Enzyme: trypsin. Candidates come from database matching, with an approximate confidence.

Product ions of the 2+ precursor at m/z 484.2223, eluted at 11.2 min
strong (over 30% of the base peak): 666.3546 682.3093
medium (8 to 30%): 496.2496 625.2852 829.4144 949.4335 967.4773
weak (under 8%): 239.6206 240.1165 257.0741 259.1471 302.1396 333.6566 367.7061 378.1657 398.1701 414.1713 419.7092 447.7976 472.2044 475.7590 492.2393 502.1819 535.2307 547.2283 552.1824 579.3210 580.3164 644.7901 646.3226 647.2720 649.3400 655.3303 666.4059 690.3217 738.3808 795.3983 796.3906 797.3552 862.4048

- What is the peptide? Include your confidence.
  DGIGEGYTR
Posterior probability: 98%

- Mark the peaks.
  y4-H2O++ (239.6206) | y4-NH3++ (240.1165) | b5 (472.2044) | y4 (496.2496) | y5 (625.2852) | y6 (682.3093) | y7 (795.3983)